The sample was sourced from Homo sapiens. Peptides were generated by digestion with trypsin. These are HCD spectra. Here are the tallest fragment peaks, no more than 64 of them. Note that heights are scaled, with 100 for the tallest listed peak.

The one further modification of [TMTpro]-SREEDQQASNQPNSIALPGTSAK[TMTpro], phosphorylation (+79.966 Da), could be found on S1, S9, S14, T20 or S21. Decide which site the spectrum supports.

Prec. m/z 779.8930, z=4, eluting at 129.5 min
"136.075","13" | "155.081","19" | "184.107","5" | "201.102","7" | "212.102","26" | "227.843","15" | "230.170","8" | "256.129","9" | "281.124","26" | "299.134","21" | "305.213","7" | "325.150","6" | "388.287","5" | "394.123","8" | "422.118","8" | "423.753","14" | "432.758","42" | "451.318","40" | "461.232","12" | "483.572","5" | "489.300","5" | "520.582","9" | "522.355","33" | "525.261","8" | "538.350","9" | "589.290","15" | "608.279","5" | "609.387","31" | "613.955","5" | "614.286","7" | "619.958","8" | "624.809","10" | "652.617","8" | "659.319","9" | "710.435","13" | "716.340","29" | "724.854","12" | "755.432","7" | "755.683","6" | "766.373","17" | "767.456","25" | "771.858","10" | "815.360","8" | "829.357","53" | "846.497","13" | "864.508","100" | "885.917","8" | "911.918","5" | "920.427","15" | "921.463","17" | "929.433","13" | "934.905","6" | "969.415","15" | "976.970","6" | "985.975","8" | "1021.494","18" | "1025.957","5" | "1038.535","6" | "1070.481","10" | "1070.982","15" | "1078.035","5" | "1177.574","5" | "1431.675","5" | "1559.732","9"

Fits S9, not S14: b11 2+ at 829.357 and b13 2+ at 934.905. Supporting ion data: b5 2+ at 461.232, b7 2+ at 589.290 and b5 at 921.463. Fit: S9, not S1. The site that agrees with y6 2+ at 432.758, b11 2+ at 829.357 and y6 at 864.508 is S9 and not T20. The modification lies on S9, hence [TMTpro]-SREEDQQAS[Phospho]NQPNSIALPGTSAK[TMTpro].

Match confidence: 99%
Ions assigned:
ion	m/z
internal-PG	155.081
internal-PN-CO	184.107
internal-PN	212.102
internal-PGT	256.129
internal-PNS-H2O	281.124
internal-PNS	299.134
tag ion	305.213
y6-H2O 2+	423.753
y6 2+	432.758
y1	451.318
b5 2+	461.232
y7 2+	489.300
y2	522.355
b6 2+	525.261
b7 2+	589.290
y3	609.387
b8 2+	624.809
b9-H3PO4 2+	659.319
y4	710.435
b10-H3PO4 2+	716.340
y5	767.456
b11 2+	829.357
y6-H2O	846.497
y6	864.508
b13-H3PO4 2+	885.917
b5	921.463
b14-H3PO4 2+	929.433
b13 2+	934.905
b14-H2O 2+	969.415
b15-H3PO4 2+	985.975
b16-H3PO4 2+	1021.494
b15-H2O 2+	1025.957
b16 2+	1070.481
b16 2+ iso1	1070.982
b17-H3PO4 2+	1078.035
b7	1177.574
b10-H3PO4	1431.675
b11-H3PO4	1559.732